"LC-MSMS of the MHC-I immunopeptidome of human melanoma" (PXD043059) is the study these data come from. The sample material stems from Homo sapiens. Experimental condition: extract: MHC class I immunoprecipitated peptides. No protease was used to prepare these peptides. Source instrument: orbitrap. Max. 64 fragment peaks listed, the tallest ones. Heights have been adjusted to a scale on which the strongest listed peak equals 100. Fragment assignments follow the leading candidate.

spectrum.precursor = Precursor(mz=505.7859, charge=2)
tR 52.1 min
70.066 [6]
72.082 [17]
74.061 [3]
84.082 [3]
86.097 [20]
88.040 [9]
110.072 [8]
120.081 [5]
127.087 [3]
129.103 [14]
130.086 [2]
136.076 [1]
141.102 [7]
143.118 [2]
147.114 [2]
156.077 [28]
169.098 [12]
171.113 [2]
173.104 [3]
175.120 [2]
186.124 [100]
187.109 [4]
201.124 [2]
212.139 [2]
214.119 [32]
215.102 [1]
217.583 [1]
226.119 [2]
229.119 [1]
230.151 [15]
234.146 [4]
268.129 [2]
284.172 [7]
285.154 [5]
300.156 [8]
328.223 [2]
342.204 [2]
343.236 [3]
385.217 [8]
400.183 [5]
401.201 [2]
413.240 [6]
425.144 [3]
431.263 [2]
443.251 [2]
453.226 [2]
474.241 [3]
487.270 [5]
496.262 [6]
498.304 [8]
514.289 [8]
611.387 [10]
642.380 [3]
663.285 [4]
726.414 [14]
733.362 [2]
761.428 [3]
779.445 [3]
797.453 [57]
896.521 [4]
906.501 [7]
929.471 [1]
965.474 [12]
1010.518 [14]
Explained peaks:
- y1, 156.077
- y2, 284.172
- y3, 385.217
- y4, 498.304
- y5, 611.387
- y6, 726.414
- y7, 797.453
- y8, 896.521
- b2, 214.119
- b3, 285.154
- b4, 400.183
- y7-H2O, 779.445
- b3-NH3, 268.129
- a2, 186.124
- VA-CO internal, 143.118
- VA internal, 171.113
- DI-CO internal, 201.124
- TK-H2O internal, 212.139
- DI internal, 229.119
- TK internal, 230.151
- ADI internal, 300.156
- ILT internal, 328.223
- DIL internal, 342.204
- LTK internal, 343.236
- ADIL internal, 413.240
- DILT internal, 443.251
- imm. V, 72.082
- imm. T, 74.061
- imm. K-NH3, 84.082
- imm. L/I, 86.097
- imm. D, 88.040
- imm. H, 110.072
ID: NVADILTKH
Chance of being right: 99%
Modifications: none | Bonds covered: 8 of 8 | Taxon: Homo sapiens | Residues whose order the peaks leave open: none